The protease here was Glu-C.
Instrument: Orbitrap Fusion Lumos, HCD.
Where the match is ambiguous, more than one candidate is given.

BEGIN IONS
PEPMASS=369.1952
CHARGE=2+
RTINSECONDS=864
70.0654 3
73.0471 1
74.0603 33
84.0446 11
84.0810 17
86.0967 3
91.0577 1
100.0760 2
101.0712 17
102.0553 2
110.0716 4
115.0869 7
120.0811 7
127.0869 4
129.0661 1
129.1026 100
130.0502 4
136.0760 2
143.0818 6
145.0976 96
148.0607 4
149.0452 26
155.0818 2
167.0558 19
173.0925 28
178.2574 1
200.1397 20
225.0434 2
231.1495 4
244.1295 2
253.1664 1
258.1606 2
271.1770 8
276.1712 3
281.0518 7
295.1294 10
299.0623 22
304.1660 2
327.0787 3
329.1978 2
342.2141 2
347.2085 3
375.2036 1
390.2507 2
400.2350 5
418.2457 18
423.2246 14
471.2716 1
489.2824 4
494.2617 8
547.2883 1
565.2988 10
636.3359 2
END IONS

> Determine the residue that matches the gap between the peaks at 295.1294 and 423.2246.
The observed gap, 128.0952, agrees with the residue mass of lysine (K), 128.0950.

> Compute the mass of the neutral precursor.
Multiplying (m/z − 1.00728) by 2 gives a neutral mass of 736.376 Da.

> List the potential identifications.
1. TAAAKFE [secure]

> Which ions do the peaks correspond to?
74.0603 → a1
84.0446 → E-H2O immonium
84.0810 → K-NH3 immonium
102.0553 → E immonium
120.0811 → F immonium
130.0502 → y1-H2O
145.0976 → a2
148.0607 → y1
155.0818 → b2-H2O
173.0925 → b2
244.1295 → b3
271.1770 → AAK internal
295.1294 → y2
342.2141 → AAAK internal
347.2085 → AKF internal
418.2457 → AAKF internal
423.2246 → y3
494.2617 → y4
547.2883 → y5-H2O
565.2988 → y5
636.3359 → y6

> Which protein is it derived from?
Ribonuclease pancreatic (RNASE1, P61823, Bos taurus), residues 29 to 35.